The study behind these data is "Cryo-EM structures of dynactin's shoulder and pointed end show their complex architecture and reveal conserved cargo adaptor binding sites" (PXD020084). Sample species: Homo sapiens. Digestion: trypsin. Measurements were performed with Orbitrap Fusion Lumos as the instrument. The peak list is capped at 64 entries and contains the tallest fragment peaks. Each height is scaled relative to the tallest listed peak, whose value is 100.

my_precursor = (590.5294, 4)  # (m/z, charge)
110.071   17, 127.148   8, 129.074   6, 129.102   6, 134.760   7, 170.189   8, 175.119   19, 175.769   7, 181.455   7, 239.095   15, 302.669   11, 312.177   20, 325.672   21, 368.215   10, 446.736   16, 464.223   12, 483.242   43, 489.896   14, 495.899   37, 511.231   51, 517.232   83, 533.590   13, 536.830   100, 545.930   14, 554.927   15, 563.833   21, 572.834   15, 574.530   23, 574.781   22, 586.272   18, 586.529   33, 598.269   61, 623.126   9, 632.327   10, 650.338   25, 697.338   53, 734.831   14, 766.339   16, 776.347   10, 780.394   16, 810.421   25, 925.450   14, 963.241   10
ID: EQRVHLENM(ox)GSHDIVDGNHR 90%
Mods: oxidation on M9
Error: +0.1 ppm
Measured neutral mass: 2358.088 Da
Annotation:
* 110.071 = imm H
* 175.119 = y1
* 312.177 = y2
* 325.672 = b5++
* 446.736 = b7++
* 483.242 = y4
* 517.232 = b13+++
* 554.927 = b14+++
* 574.530 = precursor-CH4SO++++
* 574.781 = precursor-CH4SO++++ isotope
* 586.272 = precursor-NH3++++
* 586.529 = precursor-NH3++++ isotope
* 598.269 = y5
* 632.327 = b5-H2O
* 650.338 = b5
* 697.338 = y6
* 766.339 = b13-H2O++
* 810.421 = y7
* 925.450 = y8